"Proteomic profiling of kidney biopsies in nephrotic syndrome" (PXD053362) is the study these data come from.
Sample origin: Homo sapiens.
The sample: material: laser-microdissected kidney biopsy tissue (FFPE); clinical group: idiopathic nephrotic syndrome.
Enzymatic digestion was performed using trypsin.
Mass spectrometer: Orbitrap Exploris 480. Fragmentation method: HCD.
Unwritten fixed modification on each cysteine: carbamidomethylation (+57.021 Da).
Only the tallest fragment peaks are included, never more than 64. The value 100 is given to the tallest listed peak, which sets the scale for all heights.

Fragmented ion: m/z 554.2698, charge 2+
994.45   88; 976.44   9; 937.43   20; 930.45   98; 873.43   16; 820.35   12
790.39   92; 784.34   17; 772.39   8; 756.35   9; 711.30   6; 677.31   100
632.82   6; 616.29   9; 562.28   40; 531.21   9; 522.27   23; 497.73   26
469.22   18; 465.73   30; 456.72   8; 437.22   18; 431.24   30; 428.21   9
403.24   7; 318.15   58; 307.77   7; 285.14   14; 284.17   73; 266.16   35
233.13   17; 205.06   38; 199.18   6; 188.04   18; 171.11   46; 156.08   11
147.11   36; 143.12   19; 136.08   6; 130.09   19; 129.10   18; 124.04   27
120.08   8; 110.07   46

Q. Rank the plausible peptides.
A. IGM[+15.9949]IDMFHK
How sure: confident, 99%

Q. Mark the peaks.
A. 110.07: imm. H; 120.08: imm. F; 129.10: y1-H2O; 130.09: y1-NH3; 143.12: a2; 147.11: y1; 171.11: b2; 205.06: int GM[+15.9949]; 266.16: y2-H2O; 284.17: y2; 285.14: int FH; 318.15: b3; 431.24: y3; 437.22: y7-CH4SO++; 465.73: y8-CH4SO++; 469.22: y7++; 497.73: y8++; 522.27: parent-CH4SO++; 531.21: int DMFH; 562.28: y4; 677.31: b6; 772.39: y6-H2O; 790.39: y6; 873.43: y7-CH4SO; 930.45: y8-CH4SO; 937.43: y7; 976.44: y8-H2O; 994.45: y8

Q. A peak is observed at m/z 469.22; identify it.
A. m/z 469.22 is assigned as y7++, that is, the last 7 residues (MIDMFHK), charge 2+.

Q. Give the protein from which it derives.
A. Protein S100-A7A (S100A7A, Q86SG5), residues 11 to 19 (not unique: other genes encoding it, 1).

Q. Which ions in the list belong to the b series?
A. b2, b3 and b6.